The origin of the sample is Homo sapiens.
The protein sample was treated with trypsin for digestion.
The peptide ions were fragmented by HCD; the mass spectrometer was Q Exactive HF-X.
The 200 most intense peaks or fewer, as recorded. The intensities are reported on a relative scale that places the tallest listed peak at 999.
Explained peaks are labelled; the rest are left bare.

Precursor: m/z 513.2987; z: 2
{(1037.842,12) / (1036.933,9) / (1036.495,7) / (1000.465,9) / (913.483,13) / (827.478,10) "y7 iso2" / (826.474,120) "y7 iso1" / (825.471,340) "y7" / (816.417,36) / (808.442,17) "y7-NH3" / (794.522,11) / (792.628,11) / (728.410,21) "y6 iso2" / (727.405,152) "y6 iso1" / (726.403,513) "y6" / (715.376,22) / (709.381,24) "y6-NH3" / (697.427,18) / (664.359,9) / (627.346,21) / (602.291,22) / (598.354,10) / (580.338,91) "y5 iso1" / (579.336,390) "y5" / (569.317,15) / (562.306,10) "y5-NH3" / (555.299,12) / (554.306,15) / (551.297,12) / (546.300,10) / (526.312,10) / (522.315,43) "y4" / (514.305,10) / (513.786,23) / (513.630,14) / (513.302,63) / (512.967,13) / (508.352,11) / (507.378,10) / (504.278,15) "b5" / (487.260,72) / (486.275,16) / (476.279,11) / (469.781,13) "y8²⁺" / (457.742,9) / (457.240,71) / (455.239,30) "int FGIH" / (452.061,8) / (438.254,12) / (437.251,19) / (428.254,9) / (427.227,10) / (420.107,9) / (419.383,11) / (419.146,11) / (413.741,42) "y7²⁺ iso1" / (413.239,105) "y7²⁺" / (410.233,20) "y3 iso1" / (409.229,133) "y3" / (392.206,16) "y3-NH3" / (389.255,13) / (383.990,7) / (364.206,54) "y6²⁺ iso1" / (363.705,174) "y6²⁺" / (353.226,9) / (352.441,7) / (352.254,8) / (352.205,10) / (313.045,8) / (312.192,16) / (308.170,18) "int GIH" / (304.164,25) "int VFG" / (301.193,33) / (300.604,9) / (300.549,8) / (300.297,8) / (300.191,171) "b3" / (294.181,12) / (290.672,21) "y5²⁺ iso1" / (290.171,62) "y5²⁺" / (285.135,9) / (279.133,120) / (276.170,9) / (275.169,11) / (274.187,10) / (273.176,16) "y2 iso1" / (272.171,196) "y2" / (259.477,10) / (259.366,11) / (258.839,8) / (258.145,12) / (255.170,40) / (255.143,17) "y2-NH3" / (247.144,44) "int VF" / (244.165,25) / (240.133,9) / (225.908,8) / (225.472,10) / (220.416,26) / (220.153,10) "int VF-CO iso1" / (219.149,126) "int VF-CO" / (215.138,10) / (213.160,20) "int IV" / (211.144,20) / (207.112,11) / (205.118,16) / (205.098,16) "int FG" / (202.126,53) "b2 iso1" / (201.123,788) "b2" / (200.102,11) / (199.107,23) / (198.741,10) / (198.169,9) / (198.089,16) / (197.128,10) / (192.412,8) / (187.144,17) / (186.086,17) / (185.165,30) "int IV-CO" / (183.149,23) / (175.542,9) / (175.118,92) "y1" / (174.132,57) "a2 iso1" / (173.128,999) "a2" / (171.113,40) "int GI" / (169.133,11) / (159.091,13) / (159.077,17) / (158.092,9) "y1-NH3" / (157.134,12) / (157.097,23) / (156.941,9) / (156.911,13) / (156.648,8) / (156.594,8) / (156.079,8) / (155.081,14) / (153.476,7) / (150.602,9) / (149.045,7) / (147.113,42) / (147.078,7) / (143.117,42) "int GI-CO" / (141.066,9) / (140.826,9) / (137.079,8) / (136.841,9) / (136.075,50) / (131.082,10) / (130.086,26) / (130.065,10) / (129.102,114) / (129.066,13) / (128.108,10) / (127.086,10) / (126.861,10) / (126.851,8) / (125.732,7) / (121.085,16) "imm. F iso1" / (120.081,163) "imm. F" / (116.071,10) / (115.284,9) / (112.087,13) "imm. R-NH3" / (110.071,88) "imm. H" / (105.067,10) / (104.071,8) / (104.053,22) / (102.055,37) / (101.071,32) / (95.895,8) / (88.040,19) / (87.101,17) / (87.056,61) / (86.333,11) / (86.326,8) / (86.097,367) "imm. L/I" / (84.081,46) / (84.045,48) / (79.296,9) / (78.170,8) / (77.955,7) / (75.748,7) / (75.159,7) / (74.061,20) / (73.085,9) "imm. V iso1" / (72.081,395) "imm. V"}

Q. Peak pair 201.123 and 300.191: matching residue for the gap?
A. The distance between the peaks is 99.068, which fits the residue mass of valine (V), 99.068.

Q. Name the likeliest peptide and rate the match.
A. SIVFGIHPR
Probability: 0.99
Runners-up: none in contention

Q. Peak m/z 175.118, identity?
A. That's y1 at m/z 175.118, in other words the last residue (R), charge 1+.

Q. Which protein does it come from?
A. Schlafen family member 11 (SLFN11, Q7Z7L1), residues 863 to 871 (shared; other genes: 1).

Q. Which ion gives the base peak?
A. The peak at m/z 173.128 is assigned to a2, which represents the first 2 residues (SI), charge 1+, minus CO.